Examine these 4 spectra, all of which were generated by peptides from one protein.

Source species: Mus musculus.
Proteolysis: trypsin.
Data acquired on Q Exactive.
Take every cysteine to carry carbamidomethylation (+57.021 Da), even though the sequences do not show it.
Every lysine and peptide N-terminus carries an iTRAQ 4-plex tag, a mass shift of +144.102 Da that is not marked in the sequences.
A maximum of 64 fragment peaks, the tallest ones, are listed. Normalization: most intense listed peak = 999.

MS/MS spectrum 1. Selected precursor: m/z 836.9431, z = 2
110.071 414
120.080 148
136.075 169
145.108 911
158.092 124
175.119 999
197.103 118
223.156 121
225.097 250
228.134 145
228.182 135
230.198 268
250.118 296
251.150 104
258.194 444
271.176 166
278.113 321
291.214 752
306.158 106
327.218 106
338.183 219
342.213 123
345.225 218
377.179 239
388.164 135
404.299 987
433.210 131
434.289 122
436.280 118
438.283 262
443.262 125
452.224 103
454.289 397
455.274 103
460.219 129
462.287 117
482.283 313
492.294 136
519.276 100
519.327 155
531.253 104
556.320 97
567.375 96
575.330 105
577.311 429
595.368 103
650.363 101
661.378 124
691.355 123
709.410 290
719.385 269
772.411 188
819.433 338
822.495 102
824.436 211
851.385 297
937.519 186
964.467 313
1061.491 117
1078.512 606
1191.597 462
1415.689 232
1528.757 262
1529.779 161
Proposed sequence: LSHLNLCVTNAMR (99%)
Marked peaks:
  110.071 imm. H
  145.108 intact tag
  158.092 y1-NH3
  175.119 y1
  230.198 a1
  258.194 b1
  306.158 y2
  327.218 b2-H2O
  338.183 SHL internal
  345.225 b2
  388.164 NLC internal
  452.224 SHLN internal
  454.289 a3
  482.283 b3
  567.375 a4
  595.368 b4
  691.355 y6
  709.410 b5
  822.495 b6
  851.385 y7
  964.467 y8
  1061.491 y9-NH3
  1078.512 y9
  1191.597 y10
  1415.689 y12

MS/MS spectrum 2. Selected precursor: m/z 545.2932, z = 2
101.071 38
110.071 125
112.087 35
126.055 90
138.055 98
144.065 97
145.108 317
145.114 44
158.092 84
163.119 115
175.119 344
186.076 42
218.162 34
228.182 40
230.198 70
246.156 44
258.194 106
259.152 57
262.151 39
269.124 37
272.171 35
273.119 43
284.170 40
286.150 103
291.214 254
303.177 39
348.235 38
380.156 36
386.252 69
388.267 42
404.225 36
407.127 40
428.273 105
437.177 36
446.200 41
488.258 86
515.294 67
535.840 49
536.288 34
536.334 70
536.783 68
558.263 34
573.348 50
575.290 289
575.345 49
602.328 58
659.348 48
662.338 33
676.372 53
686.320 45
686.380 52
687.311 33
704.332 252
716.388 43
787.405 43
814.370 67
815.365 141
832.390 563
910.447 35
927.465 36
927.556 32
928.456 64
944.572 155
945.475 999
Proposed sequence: LQESGQQR (99%)
Marked peaks:
  101.071 imm. Q
  112.087 imm. R-NH3
  145.108 intact tag
  158.092 y1-NH3
  175.119 y1
  230.198 a1
  258.194 b1
  273.119 SGQ internal
  286.150 y2-NH3
  303.177 y2
  386.252 b2
  488.258 y4
  515.294 b3
  536.288 parent-H2O^2+
  536.783 parent-NH3^2+
  558.263 y5-NH3
  575.290 y5
  602.328 b4
  659.348 b5
  686.320 y6-H2O
  687.311 y6-NH3
  704.332 y6
  787.405 b6
  815.365 y7-NH3
  832.390 y7

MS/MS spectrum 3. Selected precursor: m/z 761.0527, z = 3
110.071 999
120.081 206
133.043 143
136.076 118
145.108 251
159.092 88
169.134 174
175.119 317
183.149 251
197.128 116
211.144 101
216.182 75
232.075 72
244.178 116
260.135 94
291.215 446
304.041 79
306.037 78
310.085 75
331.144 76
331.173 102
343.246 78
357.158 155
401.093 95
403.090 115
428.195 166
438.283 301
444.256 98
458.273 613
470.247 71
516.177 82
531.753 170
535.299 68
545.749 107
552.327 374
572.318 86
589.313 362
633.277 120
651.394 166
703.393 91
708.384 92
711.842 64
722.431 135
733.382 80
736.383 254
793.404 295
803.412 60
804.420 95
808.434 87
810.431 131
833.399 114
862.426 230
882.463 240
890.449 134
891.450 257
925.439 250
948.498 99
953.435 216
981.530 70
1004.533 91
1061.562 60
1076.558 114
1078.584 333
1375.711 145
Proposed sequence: VVDMFGCHLPVCAVNFK (99%)
Marked peaks:
  110.071 imm. H
  120.081 imm. F
  133.043 imm. C(cam)
  145.108 intact tag
  169.134 PV-CO internal
  183.149 LP-CO internal
  197.128 PV internal
  211.144 LP internal
  216.182 a1
  232.075 CA internal
  244.178 b1
  291.215 y1
  331.144 VCA internal
  343.246 b2
  357.158 PVC internal
  428.195 PVCA internal
  438.283 y2
  458.273 b3
  470.247 LPVC internal
  535.299 y3-NH3
  545.749 b8^2+
  552.327 y3
  589.313 b4
  651.394 y4
  708.384 a5
  722.431 y5
  736.383 b5
  793.404 b6
  882.463 y6
  925.439 a7
  953.435 b7
  981.530 y7
  1061.562 y8-NH3
  1078.584 y8

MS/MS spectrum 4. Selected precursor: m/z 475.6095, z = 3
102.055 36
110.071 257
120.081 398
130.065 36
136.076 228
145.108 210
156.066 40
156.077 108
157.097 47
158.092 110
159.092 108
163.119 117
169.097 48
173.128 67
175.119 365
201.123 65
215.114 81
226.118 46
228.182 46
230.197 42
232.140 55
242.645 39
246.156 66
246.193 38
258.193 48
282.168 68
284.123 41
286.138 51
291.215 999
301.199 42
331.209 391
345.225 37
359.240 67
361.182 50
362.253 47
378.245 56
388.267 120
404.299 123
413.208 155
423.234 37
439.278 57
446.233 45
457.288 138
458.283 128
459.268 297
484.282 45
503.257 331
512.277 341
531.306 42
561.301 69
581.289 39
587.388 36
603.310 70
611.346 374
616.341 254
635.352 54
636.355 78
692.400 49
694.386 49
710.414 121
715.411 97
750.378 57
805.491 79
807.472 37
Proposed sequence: HMVVVVLGDVGR (99%)
Marked peaks:
  110.071 imm. H
  145.108 intact tag
  158.092 y1-NH3
  175.119 y1
  215.114 y2-NH3
  232.140 y2
  282.168 b1
  286.138 LGD internal
  331.209 y3
  413.208 b2
  446.233 y4
  484.282 a3
  503.257 y5
  512.277 b3
  611.346 b4
  616.341 y6
  692.400 b5-H2O
  710.414 b5
  715.411 y7

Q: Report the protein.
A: Chitobiosyldiphosphodolichol beta-mannosyltransferase (Alg1, Q921Q3).

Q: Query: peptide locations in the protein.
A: HMVVVVLGDVGR (34-45), LSHLNLCVTNAMR (188-200), VVDMFGCHLPVCAVNFK (379-395), LQESGQQR (441-448).

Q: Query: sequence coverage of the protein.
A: 10%, that is 50 of 482 residues.